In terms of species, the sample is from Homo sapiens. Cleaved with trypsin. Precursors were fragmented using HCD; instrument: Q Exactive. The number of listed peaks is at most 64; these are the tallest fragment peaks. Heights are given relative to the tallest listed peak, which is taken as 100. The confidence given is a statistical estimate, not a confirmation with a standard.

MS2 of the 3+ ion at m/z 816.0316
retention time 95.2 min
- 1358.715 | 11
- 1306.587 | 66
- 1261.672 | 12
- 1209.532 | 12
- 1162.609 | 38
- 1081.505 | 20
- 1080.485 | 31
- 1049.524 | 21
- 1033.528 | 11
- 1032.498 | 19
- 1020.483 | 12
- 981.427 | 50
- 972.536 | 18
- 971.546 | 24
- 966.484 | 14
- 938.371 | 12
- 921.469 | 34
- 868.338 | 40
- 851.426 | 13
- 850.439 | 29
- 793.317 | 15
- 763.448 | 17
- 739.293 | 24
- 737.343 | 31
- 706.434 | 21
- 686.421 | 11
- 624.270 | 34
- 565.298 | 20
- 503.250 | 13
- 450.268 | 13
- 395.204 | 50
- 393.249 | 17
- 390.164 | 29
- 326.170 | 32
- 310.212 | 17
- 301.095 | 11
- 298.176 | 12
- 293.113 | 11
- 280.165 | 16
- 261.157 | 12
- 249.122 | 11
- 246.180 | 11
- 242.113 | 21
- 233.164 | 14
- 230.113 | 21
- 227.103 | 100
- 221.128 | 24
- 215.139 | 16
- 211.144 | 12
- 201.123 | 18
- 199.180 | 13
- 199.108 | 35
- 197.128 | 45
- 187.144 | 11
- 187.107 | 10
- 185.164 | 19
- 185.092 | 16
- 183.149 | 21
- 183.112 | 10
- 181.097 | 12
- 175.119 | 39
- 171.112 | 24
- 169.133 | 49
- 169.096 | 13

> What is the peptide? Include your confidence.
TFC[Carbamidomethyl]GTPEYLAPEVLEDNDYGR
P(correct): 99%

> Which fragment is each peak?
175.119 (y1) | 221.128 (a2) | 249.122 (b2) | 326.170 (int(PEV)) | 390.164 (int(PEY)) | 395.204 (y3) | 503.250 (int(PEYL)) | 624.270 (y5) | 737.343 (y13-NH3 2+) | 739.293 (y6) | 793.317 (b7) | 868.338 (y7) | 938.371 (b8-H2O) | 981.427 (y8) | 1080.485 (y9) | 1209.532 (y10) | 1306.587 (y11)
Likely interfering peptide: LGTPVLQALGDGDFVK (2+, m/z 815.44): 171.112 (b2) | 246.180 (y2) | 393.249 (y3) | 565.298 (y5) | 921.469 (y9) | 1049.524 (y10) | 1162.609 (y11) | 1261.672 (y12)